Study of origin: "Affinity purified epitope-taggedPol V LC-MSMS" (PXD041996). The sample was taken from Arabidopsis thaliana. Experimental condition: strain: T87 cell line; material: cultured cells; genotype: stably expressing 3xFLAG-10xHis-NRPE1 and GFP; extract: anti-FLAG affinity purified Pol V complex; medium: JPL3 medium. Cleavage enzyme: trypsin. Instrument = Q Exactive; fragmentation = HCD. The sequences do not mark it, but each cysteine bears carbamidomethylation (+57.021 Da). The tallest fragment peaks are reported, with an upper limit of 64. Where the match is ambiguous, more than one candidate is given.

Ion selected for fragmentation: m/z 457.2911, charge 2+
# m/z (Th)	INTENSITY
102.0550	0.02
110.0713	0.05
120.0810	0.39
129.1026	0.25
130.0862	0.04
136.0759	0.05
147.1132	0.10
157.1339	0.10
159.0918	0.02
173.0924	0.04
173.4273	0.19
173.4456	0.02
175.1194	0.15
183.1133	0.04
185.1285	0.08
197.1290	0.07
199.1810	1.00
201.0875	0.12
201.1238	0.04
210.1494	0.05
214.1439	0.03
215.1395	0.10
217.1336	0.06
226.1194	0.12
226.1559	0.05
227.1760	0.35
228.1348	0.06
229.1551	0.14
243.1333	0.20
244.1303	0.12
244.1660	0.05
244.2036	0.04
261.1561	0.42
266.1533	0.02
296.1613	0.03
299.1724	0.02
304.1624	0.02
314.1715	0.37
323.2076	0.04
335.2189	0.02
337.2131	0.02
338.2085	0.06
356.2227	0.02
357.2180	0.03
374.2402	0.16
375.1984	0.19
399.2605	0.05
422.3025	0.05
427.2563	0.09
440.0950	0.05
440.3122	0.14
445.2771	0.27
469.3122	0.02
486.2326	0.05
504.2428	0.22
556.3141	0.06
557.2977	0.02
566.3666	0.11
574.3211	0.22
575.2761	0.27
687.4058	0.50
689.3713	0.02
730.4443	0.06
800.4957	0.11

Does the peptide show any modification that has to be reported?
The answer is no.

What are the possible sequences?
#1 LLLEALNK 99%

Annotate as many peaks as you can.
102.06 is Imm-E, 129.10 is y1-H2O, 130.09 is y1-NH3, 147.11 is y1, 157.13 is int(AL-CO), 173.09 is int(EA-CO), 185.13 is int(AL), 199.18 is a2, 201.09 is int(EA), 215.14 is int(LE-CO), 227.18 is b2, 228.13 is int(LN), 243.13 is int(LE), 244.13 is y2-NH3, 261.16 is y2, 296.16 is int(LEA-H2O), 299.17 is int(ALN), 314.17 is int(LEA), 357.22 is y3-NH3, 374.24 is y3, 427.26 is int(LLEA), 445.28 is y4, 556.31 is y5-H2O, 557.30 is y5-NH3, 574.32 is y5, 687.41 is y6, 800.50 is y7